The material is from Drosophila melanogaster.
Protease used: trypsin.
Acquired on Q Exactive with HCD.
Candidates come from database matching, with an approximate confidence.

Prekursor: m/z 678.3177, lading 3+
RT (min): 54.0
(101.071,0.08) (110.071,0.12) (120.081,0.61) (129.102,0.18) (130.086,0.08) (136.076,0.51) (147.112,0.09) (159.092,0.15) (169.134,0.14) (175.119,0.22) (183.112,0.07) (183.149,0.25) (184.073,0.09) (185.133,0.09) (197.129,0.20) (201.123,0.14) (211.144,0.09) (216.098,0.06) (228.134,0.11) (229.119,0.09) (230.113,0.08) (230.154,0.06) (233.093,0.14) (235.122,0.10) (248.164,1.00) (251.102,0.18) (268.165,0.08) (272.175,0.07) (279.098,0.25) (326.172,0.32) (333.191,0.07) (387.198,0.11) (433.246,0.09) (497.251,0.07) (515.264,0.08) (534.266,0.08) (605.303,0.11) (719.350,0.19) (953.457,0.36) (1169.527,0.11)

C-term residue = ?
That is arginine (R).

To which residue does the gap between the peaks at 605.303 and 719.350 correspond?
Measured gap 114.047 versus residue mass 114.043: a match to asparagine (N).

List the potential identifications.
YDFPLDISEPHNAFPDR, probability 0.99

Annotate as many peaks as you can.
imm H at 110.07, imm F at 120.08, imm Y at 136.08, y1 at 175.12, int. IS-H2O at 183.11, int. PL-CO at 183.15, int. IS at 201.12, int. PL at 211.14, int. LD at 229.12, a2 at 251.10, b2 at 279.10, int. PLD at 326.17, y3 at 387.20, y4 at 534.27, y5 at 605.30, y6 at 719.35, y8 at 953.46, y10 at 1169.53

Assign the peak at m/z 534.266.
What appears at m/z 534.266 is y4, namely the last 4 residues (FPDR), charge 1+.

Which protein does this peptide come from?
Larval serum protein 1 gamma chain (Lsp1gamma, P11997), residues 653 to 669.